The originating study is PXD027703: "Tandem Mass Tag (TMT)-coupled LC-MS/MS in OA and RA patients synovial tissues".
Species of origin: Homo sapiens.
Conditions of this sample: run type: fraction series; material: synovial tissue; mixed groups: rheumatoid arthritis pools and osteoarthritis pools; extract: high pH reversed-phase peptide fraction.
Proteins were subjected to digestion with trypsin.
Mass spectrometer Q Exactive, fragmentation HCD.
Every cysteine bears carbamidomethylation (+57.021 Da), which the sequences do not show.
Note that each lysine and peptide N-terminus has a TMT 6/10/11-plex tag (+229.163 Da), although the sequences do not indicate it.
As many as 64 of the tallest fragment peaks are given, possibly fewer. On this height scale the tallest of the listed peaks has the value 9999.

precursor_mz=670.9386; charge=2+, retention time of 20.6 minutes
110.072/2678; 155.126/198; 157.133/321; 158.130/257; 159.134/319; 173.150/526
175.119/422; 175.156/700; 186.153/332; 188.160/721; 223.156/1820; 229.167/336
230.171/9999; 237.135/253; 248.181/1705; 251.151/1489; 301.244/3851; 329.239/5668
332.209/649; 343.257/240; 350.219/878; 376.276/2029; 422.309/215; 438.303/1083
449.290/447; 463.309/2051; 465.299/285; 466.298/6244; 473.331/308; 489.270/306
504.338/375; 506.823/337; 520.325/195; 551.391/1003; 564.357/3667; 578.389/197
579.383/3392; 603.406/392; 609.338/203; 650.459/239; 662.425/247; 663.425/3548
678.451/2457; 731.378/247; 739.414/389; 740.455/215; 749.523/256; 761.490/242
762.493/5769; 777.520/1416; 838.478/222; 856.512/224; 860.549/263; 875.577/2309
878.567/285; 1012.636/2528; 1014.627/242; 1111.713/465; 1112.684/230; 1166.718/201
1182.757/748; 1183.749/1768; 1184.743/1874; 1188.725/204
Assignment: VHIVVTSK, probability 0.99
Mass error: +2.5 ppm
Share of listed intensity explained: 80%
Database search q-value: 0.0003
Protein match: Collagen alpha-1(XII) chain (COL12A1, Q99715)
Species: Homo sapiens
Peak identities: {"376.276": "y1+", "463.309": "y2+", "564.357": "y3+", "663.425": "y4+", "762.493": "y5+", "875.577": "y6+", "1012.636": "y7+", "506.823": "y7++", "329.239": "b1+", "466.298": "b2+", "579.383": "b3+", "678.451": "b4+", "777.520": "b5+", "878.567": "b6+", "860.549": "b6-H2O+", "301.244": "a1+", "438.303": "a2+", "551.391": "a3+", "650.459": "a4+", "749.523": "a5+", "662.425": "p-NH3++", "223.156": "internal HI-CO", "251.151": "internal HI", "350.219": "internal HIV", "449.290": "internal HIVV", "110.072": "imm H", "230.171": "whole tag"}